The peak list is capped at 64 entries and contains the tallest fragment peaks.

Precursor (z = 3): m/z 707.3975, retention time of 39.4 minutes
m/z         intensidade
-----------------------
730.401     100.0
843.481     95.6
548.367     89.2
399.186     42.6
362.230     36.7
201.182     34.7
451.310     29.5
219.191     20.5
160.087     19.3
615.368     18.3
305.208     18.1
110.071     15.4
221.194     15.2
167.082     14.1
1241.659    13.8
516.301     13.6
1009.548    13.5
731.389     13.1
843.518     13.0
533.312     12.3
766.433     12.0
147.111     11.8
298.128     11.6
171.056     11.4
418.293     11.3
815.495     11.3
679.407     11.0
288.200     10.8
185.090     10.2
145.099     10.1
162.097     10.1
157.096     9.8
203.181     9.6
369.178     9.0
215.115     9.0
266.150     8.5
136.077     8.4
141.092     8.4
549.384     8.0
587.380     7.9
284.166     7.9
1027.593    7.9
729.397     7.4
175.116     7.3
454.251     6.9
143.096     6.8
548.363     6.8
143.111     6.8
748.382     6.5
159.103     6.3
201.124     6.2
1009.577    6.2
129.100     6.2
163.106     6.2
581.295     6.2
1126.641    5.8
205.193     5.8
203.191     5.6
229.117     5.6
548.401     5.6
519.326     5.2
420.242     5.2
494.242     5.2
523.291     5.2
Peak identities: 129.100 is internal GV-CO, 157.096 is internal GV, 167.082 is internal PS-H2O, 185.090 is internal PS, 229.117 is internal DL, 305.208 is whole tag, 362.230 is b1, 399.186 is internal PSVD, 451.310 is y1, 516.301 is b3, 548.367 is y2, 587.380 is a4, 615.368 is b4, 679.407 is y3, 730.401 is b5, 766.433 is y4, 843.481 is b6, 1009.548 is b8-H2O, 1027.593 is b8, 1126.641 is b9, 1241.659 is b10
Proposed peptides:
#1 [+304.2054]-GPGVDLPSVDLSMPK[+304.2054], 99%
Molecular formula: C80[13C]14H158N22[15N]2O28S | Monoisotopic mass: 2119.1809 Da | Precursor mass error: -4.8 ppm | From protein: AHNAK nucleoprotein (Ahnak, E9Q616) | Location: 5062-5076 | Taxon: Mus musculus

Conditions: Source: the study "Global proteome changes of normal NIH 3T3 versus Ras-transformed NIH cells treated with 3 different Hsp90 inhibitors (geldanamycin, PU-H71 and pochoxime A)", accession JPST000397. Origin (species): Mus musculus. Conditions of this sample: material: cultured fibroblast cells; time: 24 h treatment; medium: DMEM with 10% fetal bovine serum; mixed in run: normal NIH-3T3 and Ras-transformed NIH-3T3 cells treated with vehicle (DMSO), geldanamycin, PU-H71 or pochoxime A. Cleavage enzyme: trypsin. Note that the instrument was TripleTOF 5600.